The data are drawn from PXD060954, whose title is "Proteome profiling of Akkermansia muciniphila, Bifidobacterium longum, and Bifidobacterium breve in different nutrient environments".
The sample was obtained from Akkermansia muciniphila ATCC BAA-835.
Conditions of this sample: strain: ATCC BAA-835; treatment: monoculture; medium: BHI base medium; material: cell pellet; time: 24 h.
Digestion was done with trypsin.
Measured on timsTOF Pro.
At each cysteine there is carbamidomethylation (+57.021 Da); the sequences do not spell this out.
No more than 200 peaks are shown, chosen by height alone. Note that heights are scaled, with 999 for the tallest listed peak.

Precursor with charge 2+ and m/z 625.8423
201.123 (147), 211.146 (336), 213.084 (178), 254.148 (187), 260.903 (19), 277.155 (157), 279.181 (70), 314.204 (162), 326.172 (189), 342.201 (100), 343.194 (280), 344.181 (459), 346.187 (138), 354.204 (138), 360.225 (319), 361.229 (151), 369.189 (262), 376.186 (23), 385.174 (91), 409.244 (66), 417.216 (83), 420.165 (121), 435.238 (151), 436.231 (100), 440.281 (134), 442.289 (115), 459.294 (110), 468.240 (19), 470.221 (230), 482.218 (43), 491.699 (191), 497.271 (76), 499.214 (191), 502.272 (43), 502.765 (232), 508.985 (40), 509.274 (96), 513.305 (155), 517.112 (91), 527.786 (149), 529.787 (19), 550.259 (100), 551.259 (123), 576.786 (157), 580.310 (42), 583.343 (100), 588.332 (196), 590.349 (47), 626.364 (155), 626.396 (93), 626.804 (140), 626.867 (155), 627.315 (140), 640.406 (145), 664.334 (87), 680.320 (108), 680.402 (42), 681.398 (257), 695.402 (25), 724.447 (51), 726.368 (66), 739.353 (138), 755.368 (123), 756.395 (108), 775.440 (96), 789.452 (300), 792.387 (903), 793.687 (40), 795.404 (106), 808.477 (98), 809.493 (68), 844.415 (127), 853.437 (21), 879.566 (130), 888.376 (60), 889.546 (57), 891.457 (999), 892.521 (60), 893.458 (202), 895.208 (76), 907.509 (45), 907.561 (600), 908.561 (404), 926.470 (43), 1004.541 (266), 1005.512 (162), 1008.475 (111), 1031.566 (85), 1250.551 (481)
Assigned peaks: y3 +YPR 435.238 | y4 +D 550.259 | y6 +EL 792.387 | y7 +V 891.457 | y8 +L 1004.541 | y8++ 502.765 | b3 +FVL 360.225 | b4 +V 459.294 | b5 +E 588.332 | internal LVE 342.201 | b3 isotope 361.229
Proposed peptides:
1. FVLVELDYPR: 99%
Monoisotopic mass: 1249.6707 Da
Mass error: -0.5 ppm
Share of listed intensity explained: 25%
Backbone bonds with an ion: 6 of 9
From protein: Thioredoxin domain (Amuc_0147, B2ULU7)
Taxon: Akkermansia muciniphila
Residues the ladder does not order: F1-V2, Y8-R10